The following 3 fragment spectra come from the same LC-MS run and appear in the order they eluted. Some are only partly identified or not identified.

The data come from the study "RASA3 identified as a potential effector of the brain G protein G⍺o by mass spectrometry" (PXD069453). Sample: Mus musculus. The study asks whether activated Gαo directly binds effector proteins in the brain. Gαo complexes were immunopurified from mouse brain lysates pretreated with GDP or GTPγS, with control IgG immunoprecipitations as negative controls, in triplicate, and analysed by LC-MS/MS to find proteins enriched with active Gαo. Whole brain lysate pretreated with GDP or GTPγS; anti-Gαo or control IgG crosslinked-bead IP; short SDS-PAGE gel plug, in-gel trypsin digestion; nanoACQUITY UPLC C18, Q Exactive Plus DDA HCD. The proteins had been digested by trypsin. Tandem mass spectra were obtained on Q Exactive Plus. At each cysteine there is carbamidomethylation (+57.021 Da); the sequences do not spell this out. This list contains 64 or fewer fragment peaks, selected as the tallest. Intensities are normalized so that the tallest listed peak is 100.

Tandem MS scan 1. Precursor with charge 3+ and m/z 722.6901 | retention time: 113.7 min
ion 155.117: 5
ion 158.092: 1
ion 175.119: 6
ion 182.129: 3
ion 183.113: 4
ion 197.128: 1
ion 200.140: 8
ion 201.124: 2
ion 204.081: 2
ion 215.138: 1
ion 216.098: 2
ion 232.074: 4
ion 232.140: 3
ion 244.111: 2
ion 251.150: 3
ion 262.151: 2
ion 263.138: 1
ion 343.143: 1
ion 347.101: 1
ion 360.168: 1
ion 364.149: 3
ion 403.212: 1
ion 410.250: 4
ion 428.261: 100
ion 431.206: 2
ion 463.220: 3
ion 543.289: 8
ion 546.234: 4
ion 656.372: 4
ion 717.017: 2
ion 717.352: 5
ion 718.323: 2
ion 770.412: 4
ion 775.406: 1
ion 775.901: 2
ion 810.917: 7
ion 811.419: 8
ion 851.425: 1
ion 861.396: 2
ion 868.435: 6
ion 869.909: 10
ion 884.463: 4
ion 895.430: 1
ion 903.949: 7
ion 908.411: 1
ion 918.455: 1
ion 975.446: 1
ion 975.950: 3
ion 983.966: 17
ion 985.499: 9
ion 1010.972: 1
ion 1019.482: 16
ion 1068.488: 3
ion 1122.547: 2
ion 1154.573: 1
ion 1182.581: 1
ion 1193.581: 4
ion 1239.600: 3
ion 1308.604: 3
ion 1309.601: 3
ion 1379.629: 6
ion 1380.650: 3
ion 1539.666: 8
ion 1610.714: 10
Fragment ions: no assignments
Putative peptide: no confident match

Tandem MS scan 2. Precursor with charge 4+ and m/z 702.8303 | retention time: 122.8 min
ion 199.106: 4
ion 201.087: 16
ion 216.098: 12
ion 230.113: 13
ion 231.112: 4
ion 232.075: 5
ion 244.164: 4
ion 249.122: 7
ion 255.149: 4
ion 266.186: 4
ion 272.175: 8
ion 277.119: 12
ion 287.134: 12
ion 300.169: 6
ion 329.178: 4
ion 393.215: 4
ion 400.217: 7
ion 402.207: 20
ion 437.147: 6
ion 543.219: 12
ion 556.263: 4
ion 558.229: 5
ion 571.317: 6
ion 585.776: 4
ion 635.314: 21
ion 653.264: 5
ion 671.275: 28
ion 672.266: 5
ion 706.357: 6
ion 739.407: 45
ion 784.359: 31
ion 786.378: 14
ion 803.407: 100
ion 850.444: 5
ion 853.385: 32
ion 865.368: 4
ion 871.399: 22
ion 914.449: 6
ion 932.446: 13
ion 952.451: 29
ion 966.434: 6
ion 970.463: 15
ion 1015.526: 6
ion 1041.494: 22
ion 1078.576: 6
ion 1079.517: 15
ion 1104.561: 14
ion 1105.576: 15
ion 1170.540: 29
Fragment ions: y3 = 393.215, y5 = 635.314, y6 = 706.357, y7 = 803.407, y7++ = 402.207, y8 = 932.446, y9 = 1079.517, b2 = 277.119, b4 = 543.219, b5 = 671.275, b6 = 784.359, b7 = 871.399, b8 = 970.463, b9 = 1041.494, b10 = 1170.540, b10++ = 585.776, y5-CH4SO = 571.317, y7-CH4SO = 739.407, y7-NH3 = 786.378, y8-H2O = 914.449, y9-CH4SO = 1015.526, b5-H2O = 653.264, b7-H2O = 853.385, b8-H2O = 952.451, a2 = 249.122, internal AE = 201.087, internal TN = 216.098, internal AC = 232.075, internal TNA = 287.134, internal QLS = 329.178, internal ITNA = 400.217, internal CFE = 437.147, internal YHEQ = 558.229
Putative peptide: (ac)-AYHEQLSVAEITNACFEPANQM(ox)VK
Assignment confidence: 90%
Also possible: none in contention

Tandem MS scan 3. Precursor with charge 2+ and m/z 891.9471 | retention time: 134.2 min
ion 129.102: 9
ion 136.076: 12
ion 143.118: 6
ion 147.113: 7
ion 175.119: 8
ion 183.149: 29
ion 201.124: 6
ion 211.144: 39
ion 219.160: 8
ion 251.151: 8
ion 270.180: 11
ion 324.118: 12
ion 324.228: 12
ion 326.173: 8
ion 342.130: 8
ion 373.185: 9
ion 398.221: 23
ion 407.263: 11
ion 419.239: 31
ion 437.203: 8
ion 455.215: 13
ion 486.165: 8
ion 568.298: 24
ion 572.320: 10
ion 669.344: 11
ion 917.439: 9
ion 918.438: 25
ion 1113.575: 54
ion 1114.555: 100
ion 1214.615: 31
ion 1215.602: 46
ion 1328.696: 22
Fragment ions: y1 = 175.119, y3 = 419.239, y8 = 918.438, y10 = 1114.555, y11 = 1215.602, y12 = 1328.696, b3 = 342.130, b4 = 455.215, b5 = 568.298, b6 = 669.344, b3-H2O = 324.118, b4-H2O = 437.203, internal PL-CO = 183.149, internal PL = 211.144, internal PLL = 324.228, internal DPL = 326.173
Putative peptide: EDPLLTPVPASEN(deam)PFR
Assignment confidence: 80%
Also possible: none in contention